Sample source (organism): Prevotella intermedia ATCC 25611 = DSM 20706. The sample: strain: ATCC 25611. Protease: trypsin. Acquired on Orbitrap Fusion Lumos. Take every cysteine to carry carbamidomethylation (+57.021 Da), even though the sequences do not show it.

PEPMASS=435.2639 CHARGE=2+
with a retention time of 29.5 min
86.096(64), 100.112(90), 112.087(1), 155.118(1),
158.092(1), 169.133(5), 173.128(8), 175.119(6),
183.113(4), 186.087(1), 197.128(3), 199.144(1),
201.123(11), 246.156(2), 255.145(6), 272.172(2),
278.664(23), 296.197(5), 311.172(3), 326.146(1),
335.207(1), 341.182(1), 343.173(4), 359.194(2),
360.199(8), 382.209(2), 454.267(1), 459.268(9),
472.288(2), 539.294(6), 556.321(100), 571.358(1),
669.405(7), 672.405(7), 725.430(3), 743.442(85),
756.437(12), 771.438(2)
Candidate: LSIPVNAR
How sure: 0.50
Other possibilities: ISIPVNAR, probability 0.50
The sequence fits with Ile and with Leu.
Annotated peaks (best match):
mz,ion
556.321,y5
86.096,Imm-L/I
278.664,y5²⁺
756.437,y7
201.123,b2
459.268,y4
360.199,y3
173.128,a2
669.405,y6
175.119,y1
539.294,y5-NH3
296.197,b3-H2O
169.133,int. PV-CO
183.113,b2-H2O
343.173,y3-NH3
311.172,int. PVN
197.128,int. PV
382.209,int. PVNA
246.156,y2
112.087,Imm-R-NH3
186.087,int. NA
335.207,y6²⁺
158.092,y1-NH3